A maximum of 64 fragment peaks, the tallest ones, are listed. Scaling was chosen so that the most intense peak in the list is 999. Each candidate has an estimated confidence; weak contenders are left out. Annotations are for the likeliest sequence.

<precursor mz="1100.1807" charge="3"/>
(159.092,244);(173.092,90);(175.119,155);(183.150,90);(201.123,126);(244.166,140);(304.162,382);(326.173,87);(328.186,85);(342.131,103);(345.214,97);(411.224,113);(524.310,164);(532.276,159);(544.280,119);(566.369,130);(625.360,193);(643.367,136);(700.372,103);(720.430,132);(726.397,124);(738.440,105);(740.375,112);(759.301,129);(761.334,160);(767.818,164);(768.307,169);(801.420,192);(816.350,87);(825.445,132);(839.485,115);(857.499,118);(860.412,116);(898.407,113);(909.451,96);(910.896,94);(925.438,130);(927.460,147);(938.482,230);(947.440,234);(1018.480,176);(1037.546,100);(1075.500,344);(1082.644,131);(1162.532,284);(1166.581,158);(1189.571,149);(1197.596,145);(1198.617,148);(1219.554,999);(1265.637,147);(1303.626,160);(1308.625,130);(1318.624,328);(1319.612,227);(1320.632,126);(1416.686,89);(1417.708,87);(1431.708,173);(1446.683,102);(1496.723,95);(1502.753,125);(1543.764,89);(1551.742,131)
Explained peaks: y1 +R 175.119, y2 +E 304.162, y4 +LD 532.276, y7 +VND 860.412, y8 +S 947.440, y9 +A 1018.480, y10 +G 1075.500, y11 +S 1162.532, y12 +G 1219.554, y13 +V 1318.624, y14 +L 1431.708, y15 +A 1502.753, b7 740.375
Candidates, best first:
#1 SPLHYAAANCNYQCLFALVGSGASVNDLDER (confident, 99%)
Monoisotopic mass: 3297.5183 Da
Precursor mass error: +0.6 ppm
Matched intensity: 35%
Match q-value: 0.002

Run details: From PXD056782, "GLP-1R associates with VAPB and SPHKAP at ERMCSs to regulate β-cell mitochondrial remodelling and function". Taxonomy: Rattus norvegicus. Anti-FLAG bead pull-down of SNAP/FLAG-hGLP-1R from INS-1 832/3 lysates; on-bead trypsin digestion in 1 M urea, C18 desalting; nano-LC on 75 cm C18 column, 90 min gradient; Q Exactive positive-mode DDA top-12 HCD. Sample details: material: beta cell line (insulinoma cells); extract: anti-FLAG co-immunoprecipitate, on-bead tryptic digest. Protease: trypsin. Fragment spectra were generated by HCD and measured on Q Exactive.